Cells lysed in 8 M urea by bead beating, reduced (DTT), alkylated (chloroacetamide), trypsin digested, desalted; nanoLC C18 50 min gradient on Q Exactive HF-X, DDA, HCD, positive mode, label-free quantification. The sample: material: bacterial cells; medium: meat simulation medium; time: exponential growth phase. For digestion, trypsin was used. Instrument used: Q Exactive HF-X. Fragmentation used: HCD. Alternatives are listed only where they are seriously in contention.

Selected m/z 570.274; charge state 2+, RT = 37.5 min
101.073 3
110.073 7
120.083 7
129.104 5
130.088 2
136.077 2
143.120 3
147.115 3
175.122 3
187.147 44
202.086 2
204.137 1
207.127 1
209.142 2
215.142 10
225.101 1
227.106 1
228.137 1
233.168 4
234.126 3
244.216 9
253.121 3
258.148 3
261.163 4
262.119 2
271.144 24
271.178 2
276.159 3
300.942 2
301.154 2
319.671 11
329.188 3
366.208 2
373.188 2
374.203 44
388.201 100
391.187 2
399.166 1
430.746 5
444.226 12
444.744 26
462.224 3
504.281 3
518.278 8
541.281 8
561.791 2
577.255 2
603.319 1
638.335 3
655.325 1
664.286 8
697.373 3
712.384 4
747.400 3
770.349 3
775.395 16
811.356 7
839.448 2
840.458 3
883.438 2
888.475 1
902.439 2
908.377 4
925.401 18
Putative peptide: TLNFSDADEK
P(correct): 0.99
Could also be: nothing close
Formula: C48H74N12O20 | Calculated monoisotopic mass: 1138.5142 Da | Explained intensity: 26% | Bond coverage: 8 of 9 | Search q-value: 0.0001 | Precursor neutral mass: 1138.533 Da
Marked peaks: 120.083 [F immonium], 129.104 [y_1-H2O], 130.088 [y_1-NH3], 147.115 [y_1], 187.147 [a_2], 215.142 [b_2], 258.148 [y_2-H2O], 276.159 [y_2], 329.188 [b_3], 391.187 [y_3], 462.224 [y_4], 577.255 [y_5], 664.286 [y_6], 811.356 [y_7], 908.377 [y_8-NH3], 925.401 [y_8]